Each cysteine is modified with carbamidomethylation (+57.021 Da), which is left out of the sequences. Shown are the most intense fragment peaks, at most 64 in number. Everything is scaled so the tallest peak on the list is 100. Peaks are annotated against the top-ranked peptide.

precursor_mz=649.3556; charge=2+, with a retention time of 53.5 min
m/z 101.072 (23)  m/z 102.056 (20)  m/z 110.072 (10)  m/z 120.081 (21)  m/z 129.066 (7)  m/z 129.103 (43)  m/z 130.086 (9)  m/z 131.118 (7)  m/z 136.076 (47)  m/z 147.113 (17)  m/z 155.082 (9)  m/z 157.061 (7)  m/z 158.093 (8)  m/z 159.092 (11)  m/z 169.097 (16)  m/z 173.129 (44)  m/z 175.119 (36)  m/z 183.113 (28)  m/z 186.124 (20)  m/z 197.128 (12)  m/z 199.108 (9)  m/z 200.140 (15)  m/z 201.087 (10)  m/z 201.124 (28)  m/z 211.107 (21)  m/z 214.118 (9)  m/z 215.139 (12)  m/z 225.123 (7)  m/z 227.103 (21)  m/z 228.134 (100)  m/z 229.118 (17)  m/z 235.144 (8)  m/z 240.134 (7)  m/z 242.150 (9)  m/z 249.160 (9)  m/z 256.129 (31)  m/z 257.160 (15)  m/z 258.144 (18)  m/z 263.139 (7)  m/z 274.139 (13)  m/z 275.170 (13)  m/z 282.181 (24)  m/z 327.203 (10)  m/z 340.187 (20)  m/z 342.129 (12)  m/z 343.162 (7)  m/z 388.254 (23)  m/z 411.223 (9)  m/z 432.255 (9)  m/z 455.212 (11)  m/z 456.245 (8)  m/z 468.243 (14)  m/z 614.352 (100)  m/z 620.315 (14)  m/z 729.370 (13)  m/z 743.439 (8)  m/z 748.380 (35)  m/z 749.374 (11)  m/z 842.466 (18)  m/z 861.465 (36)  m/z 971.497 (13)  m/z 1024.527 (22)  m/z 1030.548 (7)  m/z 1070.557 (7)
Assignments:
147.11  y1 +K
275.17  y2 +Q
388.25  y3 +I
614.35  y5 +PE
729.37  y6 +D
842.47  y7 +L
971.50  y8 +E
1070.56  y9 +V
228.13  b2 +LN
327.20  b3 +V
456.25  b4 +E
129.10  y1-H2O
130.09  y1-NH3
257.16  y2-H2O
258.14  y2-NH3
211.11  b2-NH3
200.14  a2
340.19  int. PEI
342.13  int. DPE
343.16  int. NVE
455.21  int. ELDP
468.24  int. PEIQ
101.07  imm. Q
102.06  imm. E
Best hit: LNVELDPEIQK
Match confidence: uncertain, 50%
Not ruled out: LNVEIDPEIQK, uncertain, 50%
I/L variants: identical fragment masses.

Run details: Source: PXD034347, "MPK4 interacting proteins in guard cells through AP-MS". Taxonomy: Arabidopsis thaliana. Recorded for this sample: treatment: bait: anti-FLAG immunoprecipitation; extract: anti-FLAG immunoprecipitate. For digestion, trypsin was used. Recorded with HCD fragmentation (instrument: Q Exactive).